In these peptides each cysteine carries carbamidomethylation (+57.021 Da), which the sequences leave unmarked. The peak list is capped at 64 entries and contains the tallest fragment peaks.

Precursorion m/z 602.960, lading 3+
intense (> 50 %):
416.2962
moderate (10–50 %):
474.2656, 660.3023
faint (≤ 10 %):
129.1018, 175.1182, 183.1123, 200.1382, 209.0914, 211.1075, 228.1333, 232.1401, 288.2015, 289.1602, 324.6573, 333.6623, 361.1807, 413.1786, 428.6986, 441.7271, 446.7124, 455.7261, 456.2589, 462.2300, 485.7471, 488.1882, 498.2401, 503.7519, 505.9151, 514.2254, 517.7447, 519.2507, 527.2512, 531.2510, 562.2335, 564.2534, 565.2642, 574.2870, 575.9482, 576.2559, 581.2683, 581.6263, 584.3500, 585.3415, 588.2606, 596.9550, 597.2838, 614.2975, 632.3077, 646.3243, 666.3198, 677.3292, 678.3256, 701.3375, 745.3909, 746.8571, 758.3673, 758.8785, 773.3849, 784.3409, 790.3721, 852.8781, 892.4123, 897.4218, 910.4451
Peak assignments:
175.1182	y1
289.1602	y2
660.3023	y6
773.3849	y7
910.4451	y8
455.7261	y8^2+
678.3256	y12^2+
746.8571	y13^2+
498.2401	y13^3+
790.3721	y14^2+
527.2512	y14^3+
565.2642	y15^3+
228.1333	b2
784.3409	b7
897.4218	b8
517.7447	b9^2+
574.2870	b10^2+
503.7519	y9-17^2+
646.3243	y12-64^2+
758.3673	y14-64^2+
211.1075	b2-17
200.1382	a2
581.6263	parent-64^3+
596.9550	parent-18^3+
597.2838	parent-17^3+
Match: LNSHM[Oxidation]NALHLGS[Formyl]QANR, probability 80%
Neutral mass: 1805.858 Da

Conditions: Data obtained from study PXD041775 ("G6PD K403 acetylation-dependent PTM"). In terms of species, the sample is from Homo sapiens. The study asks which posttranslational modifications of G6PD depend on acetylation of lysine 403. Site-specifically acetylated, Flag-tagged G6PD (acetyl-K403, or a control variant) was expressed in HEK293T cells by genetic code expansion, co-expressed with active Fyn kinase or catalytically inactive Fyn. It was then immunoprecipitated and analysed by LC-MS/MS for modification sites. Sample conditions: strain: HEK293T; material: immunoprecipitated Flag-tagged G6PD (gel band); extract: anti-Flag immunoprecipitation, in-gel tryptic digest. The sample was digested using trypsin. Acquisition details: instrument Q Exactive, fragmentation HCD.